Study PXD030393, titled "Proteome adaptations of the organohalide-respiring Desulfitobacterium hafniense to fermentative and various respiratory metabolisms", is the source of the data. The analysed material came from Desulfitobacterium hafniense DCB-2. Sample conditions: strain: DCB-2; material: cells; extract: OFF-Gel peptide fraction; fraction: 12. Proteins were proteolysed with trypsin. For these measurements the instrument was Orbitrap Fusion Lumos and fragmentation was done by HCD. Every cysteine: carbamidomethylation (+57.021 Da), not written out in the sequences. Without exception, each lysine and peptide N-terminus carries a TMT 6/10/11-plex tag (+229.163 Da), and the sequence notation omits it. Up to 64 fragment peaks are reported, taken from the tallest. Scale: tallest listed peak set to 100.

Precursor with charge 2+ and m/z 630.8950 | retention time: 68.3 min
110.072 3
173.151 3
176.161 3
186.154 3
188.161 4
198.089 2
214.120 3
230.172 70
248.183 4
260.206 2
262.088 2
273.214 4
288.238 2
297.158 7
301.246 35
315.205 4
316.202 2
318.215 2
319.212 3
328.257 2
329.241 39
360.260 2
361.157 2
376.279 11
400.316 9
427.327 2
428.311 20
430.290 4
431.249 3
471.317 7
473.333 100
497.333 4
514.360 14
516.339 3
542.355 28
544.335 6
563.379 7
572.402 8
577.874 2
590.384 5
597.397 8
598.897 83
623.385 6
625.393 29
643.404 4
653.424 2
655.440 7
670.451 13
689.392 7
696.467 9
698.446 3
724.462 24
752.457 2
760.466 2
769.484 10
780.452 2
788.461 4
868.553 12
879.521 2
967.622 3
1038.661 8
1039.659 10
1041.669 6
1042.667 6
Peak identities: y2 at 473.333, prec-CH4SO^2 at 598.897, whole tag at 230.172, b1 at 329.241, a1 at 301.246, b4-CH4SO at 625.393, b3 at 542.355, b5-CH4SO at 724.462, b2 at 428.311, a3 at 514.360, y6-CH4SO at 868.553, y1 at 376.279, y5-CH4SO at 769.484, a2 at 400.316, y3 at 572.402, y4-CH4SO at 655.440, b4 at 689.392, b5 at 788.461, a5 at 760.466, int VNM(+15.99) at 361.157
What it could be:
1. VVNM(+15.99)VPK [confident]
Mods: oxidation on M4; Bonds covered: 6 of 6; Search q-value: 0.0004; Species: Desulfitobacterium hafniense; Order not fixed by the main ion series: none